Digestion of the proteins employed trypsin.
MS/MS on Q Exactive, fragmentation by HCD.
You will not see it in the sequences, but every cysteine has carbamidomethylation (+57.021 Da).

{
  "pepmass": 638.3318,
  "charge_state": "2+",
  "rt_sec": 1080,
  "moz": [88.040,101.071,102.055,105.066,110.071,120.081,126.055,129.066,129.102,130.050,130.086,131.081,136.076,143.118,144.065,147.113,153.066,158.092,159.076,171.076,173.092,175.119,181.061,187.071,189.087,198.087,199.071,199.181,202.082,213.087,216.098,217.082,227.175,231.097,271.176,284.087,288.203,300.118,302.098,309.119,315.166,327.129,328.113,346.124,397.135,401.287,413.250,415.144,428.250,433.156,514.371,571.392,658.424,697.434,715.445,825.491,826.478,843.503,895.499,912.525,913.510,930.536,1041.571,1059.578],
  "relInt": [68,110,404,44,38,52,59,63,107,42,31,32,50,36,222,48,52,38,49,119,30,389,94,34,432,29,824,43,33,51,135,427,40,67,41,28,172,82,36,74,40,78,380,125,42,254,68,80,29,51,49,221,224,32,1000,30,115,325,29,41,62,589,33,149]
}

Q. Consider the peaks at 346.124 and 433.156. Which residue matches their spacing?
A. The residue matching the gap of 87.032 is serine (S), residue mass 87.032.

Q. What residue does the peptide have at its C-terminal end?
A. R, that is, arginine.

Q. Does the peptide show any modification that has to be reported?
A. Modifications to report: none.

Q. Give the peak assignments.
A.
175.119 → y(1) +R
288.203 → y(2) +I
401.287 → y(3) +I
514.371 → y(4) +I
571.392 → y(5) +G
658.424 → y(6) +S
715.445 → y(7) +G
843.503 → y(8) +Q
930.536 → y(9) +S
1059.578 → y(10) +E
217.082 → b(2) +DT
346.124 → b(3) +E
433.156 → b(4) +S
158.092 → y(1)-17
271.176 → y(2)-17
697.434 → y(7)-18
825.491 → y(8)-18
826.478 → y(8)-17
413.250 → y(8)-18^2+
912.525 → y(9)-18
913.510 → y(9)-17
1041.571 → y(10)-18
199.071 → b(2)-18
328.113 → b(3)-18
415.144 → b(4)-18
88.040 → a(1)
189.087 → a(2)
198.087 → internal SQ-18
199.181 → internal II-28
202.082 → internal GSG
213.087 → internal TE-18
216.098 → internal SQ
227.175 → internal II
231.097 → internal TE
315.166 → internal GSGI
101.071 → Q immonium
102.055 → E immonium

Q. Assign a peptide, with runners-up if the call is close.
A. DTESQGSGIIIR
Reliability: 99%
Other contenders: none